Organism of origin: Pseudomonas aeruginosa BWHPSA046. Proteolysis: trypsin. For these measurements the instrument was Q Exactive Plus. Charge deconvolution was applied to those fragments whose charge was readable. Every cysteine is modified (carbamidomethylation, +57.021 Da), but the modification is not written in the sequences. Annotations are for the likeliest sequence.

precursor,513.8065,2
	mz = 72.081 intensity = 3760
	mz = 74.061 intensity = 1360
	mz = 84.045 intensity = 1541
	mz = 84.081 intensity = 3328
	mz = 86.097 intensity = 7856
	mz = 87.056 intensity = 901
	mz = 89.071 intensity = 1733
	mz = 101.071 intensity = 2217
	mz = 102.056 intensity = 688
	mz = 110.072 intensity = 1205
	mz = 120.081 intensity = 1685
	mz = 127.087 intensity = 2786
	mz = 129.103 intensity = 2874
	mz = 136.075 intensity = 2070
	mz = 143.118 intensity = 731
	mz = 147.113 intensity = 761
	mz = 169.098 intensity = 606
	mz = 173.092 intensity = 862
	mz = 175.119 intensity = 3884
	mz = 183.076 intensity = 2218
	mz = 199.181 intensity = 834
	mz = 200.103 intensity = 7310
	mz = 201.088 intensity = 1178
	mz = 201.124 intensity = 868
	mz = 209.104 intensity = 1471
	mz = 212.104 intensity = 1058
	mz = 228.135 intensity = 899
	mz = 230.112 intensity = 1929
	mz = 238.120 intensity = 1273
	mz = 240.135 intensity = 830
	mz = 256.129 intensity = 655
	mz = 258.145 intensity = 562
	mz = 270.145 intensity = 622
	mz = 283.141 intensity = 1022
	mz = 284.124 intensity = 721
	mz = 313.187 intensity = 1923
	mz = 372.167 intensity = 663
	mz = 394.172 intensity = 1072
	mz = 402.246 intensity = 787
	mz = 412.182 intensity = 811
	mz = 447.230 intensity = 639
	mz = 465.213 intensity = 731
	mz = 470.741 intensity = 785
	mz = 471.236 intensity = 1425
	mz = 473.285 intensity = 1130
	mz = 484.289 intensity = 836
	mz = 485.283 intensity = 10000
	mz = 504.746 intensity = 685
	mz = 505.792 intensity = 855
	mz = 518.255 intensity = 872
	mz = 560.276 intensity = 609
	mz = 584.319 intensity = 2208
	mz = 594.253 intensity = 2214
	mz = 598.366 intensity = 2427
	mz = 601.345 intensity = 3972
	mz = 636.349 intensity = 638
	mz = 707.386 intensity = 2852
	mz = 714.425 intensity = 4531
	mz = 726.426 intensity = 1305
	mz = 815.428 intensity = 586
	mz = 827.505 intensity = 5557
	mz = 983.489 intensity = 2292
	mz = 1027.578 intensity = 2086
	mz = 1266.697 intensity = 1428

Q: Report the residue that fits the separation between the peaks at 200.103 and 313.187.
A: That is a gap of 113.084, so it matches leucine or isoleucine (L/I) (residue mass 113.084).

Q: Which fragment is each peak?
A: immonium V = 72.081, immonium Q-NH3 = 84.045, immonium L/I = 86.097, immonium Q = 101.071, y1 = 175.119, b2-NH3 = 183.076, b2 = 200.103, int. AGV = 228.135, b3 = 313.187, y4 = 402.246, y5 = 473.285, y6-NH3 = 584.319, y6 = 601.345, y7 = 714.425, y8 = 827.505

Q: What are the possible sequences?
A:
  AQIIQAGVAR | 99%

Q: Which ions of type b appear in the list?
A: b2 and b3.

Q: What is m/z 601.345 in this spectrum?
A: m/z 601.345 is y6: the last 6 residues (QAGVAR), charge 1+.

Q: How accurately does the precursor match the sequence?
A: The m/z calculates to 513.8064, so the error is +0.3 ppm.

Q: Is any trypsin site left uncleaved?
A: Missed sites: 0.